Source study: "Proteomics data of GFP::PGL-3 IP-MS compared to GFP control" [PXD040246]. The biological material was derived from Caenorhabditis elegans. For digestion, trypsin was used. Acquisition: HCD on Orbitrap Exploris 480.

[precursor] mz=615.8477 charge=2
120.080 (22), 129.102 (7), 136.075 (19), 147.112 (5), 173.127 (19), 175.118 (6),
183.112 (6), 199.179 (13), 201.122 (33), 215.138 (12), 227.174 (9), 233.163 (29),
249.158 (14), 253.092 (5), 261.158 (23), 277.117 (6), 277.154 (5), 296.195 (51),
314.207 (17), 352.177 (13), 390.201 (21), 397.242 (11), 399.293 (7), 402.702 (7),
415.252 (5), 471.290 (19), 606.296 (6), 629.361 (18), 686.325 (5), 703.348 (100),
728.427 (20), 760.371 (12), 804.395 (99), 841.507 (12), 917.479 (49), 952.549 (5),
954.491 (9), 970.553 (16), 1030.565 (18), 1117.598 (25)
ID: ISLITPSWSAR
Certainty: almost certain, 99%
Modifications: none; Molecular formula: C56H91N15O16; Monoisotopic mass: 1229.6768 Da; Precursor error: +3.3 ppm; Share of listed intensity explained: 63%; Bonds covered: 7 of 10; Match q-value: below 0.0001; Source protein: Exportin-T (xpo-3, W6RQY2); Residues: 854-864; Organism: Caenorhabditis elegans; Observed mass: 1229.681 Da
Interpreted peaks:
173.127,a2+
175.118,y1+
183.112,b2-H2O+
199.179,internal LI-CO
201.122,b2+
215.138,internal IT
227.174,internal LI
296.195,b3-H2O+
314.207,b3+
352.177,y6++
402.702,y7++
415.252,internal SLIT
606.296,y5+
686.325,y6-NH3+
703.348,y6+
804.395,y7+
917.479,y8+
1030.565,y9+
1117.598,y10+